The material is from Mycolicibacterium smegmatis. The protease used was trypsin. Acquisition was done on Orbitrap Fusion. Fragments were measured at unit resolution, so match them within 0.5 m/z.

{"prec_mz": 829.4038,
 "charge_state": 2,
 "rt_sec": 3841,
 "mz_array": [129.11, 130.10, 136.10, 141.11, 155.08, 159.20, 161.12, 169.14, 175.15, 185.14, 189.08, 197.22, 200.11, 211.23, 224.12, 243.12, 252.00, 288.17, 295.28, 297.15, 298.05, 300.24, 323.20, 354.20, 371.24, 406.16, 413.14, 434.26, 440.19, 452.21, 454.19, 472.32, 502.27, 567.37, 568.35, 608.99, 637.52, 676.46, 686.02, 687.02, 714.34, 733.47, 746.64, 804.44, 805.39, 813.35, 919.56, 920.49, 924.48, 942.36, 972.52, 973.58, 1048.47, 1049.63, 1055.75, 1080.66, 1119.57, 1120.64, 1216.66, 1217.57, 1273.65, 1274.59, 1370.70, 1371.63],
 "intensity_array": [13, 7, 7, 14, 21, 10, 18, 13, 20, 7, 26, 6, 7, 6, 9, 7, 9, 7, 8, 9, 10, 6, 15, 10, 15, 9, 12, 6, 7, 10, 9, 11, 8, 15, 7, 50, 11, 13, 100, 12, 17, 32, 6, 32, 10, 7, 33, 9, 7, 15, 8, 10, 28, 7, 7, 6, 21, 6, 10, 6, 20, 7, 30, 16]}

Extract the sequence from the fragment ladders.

The precursor is at m/z 829.4038, its charge is 2+, and its neutral mass is 1656.793 Da.

Beginning at water plus a proton (19.018), read the y ions from the C-terminus:
y1 175.15: +156.13 = R
y3 371.24: +196.09 = possibly P + V
y4 472.32: +101.08 = T
y6 676.46: +204.14 = possibly F + G, or G + M(+15.99)
y7 733.47: +57.01 = G
y8 804.44: +70.97 = A
y9 919.56: +115.12 = D
y10 1048.47: +128.91 = E
y11 1119.57: +71.10 = A
y12 1216.66: +97.09 = P
y13 1273.65: +56.99 = G
y14 1370.70: +97.05 = P
Delta mass, final y ion to intact peptide (MH+): 287.10 = possibly M + R, or T + W

b ions read from the N-terminal end; the starting point is a proton (1.007):
b2 189.08: +188.07 = possibly G + M, or S + T
b3 288.17: +99.09 = V

The steps fix <gap 188.07>VPGPAEDAG<gap 204.14>T<gap 196.09>R, where a mass stands for residues that they leave open.

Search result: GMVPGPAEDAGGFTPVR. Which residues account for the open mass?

188.07 Da is GM, whose residues add up to 188.062.
204.14 Da is GF, whose residues add up to 204.090.
196.09 Da is PV, whose residues add up to 196.121.
Its calculated mass is 1656.793 Da, and the precursor gives 1656.793.

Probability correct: 0.99
Labelled peaks: 161.12 -> a2 | 175.15 -> y1 | 189.08 -> b2 | 288.17 -> b3 | 354.20 -> y3-NH3 | 371.24 -> y3 | 472.32 -> y4 | 608.99 -> y12^2+ | 637.52 -> y13^2+ | 676.46 -> y6 | 686.02 -> y14^2+ | 733.47 -> y7 | 804.44 -> y8 | 805.39 -> y8 isotope | 919.56 -> y9 | 920.49 -> y9 isotope | 1048.47 -> y10 | 1049.63 -> y10 isotope | 1119.57 -> y11 | 1120.64 -> y11 isotope | 1216.66 -> y12 | 1217.57 -> y12 isotope | 1273.65 -> y13 | 1274.59 -> y13 isotope | 1370.70 -> y14 | 1371.63 -> y14 isotope